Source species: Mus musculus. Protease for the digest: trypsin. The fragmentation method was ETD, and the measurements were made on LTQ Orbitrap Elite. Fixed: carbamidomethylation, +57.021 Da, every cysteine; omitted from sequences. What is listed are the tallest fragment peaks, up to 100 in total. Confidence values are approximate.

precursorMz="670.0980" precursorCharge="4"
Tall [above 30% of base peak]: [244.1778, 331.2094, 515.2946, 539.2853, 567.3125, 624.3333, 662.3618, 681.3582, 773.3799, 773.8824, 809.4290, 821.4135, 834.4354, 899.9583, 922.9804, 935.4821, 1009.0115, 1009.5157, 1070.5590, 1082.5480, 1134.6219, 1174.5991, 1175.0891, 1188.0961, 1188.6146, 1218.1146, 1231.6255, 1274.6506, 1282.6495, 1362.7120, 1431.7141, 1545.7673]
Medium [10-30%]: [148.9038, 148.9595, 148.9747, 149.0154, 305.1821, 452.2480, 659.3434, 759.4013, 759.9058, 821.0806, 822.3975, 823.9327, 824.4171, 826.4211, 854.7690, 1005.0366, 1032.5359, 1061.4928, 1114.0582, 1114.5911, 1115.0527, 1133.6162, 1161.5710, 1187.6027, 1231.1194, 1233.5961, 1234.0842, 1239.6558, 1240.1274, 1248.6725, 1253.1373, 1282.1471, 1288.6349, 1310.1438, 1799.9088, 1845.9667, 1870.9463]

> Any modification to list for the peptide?
No reportable modification.

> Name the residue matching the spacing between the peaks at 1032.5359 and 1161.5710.
Gap 129.0351: glutamate (E), residue mass 129.0426.

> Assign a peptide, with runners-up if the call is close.
  VTSFSTPPTPERNNRPAFFSPSLK 0.99

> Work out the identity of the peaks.
- 681.3582: z12++
- 1218.1146: c22++
- 244.1778: z2
- 899.9583: c16++
- 1009.5157: c18++ 13C
- 1082.5480: c19++
- 515.2946: z5
- 662.3618: z6
- 935.4821: c9
- 624.3333: z11++
- 1431.7141: c13
- 834.4354: c8
- 1134.6219: z10+H
- 331.2094: z3
- 809.4290: z7
- 1070.5590: z19++
- 1545.7673: c14
- 1009.0115: c18++
- 1274.6506: c23++
- 922.9804: z16++
- 1362.7120: z12+H
- 773.8824: c14++ 13C
- 539.2853: c5
- 567.3125: z10++
- 773.3799: c14++
- 1174.5991: c21++
- 1188.0961: z21++ 13C
- 1133.6162: z10
- 1161.5710: c11
- 759.9058: z13++ 13C
- 854.7690: z23+++
- 759.4013: z13++
- 1248.6725: z11+H
- 821.0806: z22+++
- 452.2480: c4
- 305.1821: c3
- 1032.5359: c10
- 1187.6027: z21++
- 659.3434: c12++
- 1845.9667: z16+H
- 823.9327: z14++
- 1114.0582: z20++
- 1231.1194: z22++

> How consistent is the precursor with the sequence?
We calculate m/z 670.0988, so the error is -1.2 ppm.

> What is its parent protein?
Uncharacterized protein KIAA0930 homolog (Q3UE31), residues 285 to 308 (other genes whose proteins hold it: 2).

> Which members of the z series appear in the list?
z2, z3, z5, z6, z7, z10, z11, z12, z13, z14, z16, z19, z20, z21, z22 and z23.

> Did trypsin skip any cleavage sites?
1 in total, after R12.